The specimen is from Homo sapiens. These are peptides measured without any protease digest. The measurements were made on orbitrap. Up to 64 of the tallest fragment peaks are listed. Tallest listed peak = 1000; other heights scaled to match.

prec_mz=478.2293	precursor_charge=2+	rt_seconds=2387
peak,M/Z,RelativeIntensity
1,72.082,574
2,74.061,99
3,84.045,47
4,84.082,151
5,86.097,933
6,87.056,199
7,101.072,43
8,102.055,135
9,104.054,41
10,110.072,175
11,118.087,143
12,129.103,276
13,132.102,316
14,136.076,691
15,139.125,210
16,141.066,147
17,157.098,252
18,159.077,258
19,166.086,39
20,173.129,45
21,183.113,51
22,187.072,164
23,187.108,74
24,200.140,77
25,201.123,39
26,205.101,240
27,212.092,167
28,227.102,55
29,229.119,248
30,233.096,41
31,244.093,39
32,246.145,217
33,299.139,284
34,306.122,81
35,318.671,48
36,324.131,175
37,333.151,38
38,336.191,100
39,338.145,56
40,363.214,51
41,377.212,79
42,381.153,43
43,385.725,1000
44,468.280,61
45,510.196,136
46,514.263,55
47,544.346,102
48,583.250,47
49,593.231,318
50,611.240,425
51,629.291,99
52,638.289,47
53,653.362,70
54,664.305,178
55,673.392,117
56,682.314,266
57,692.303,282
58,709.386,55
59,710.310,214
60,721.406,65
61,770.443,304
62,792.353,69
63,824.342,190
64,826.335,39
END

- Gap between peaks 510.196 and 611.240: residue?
  Between the peaks lies a gap of 101.044, matching threonine (T), for which the residue mass is 101.048.

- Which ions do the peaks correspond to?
  72.082 [immonium V] | 74.061 [immonium T] | 84.045 [immonium E-H2O] | 86.097 [immonium L/I] | 87.056 [immonium N] | 102.055 [immonium E] | 110.072 [immonium H] | 132.102 [y1] | 159.077 [a2] | 173.129 [int TV-CO] | 183.113 [int TV-H2O] | 187.072 [b2] | 201.123 [int TV] | 229.119 [y2-NH3] | 246.145 [y2] | 306.122 [b6^2] | 324.131 [b3] | 381.153 [b4] | 510.196 [b5] | 583.250 [a6] | 593.231 [b6-H2O] | 611.240 [b6] | 682.314 [a7] | 692.303 [b7-H2O] | 710.310 [b7]

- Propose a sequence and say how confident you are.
  #1 GEHGETVNI 99%

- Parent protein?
  Dual 3',5'-cyclic-AMP and -GMP phosphodiesterase 11A (PDE11A, Q9HCR9), residues 291 to 299.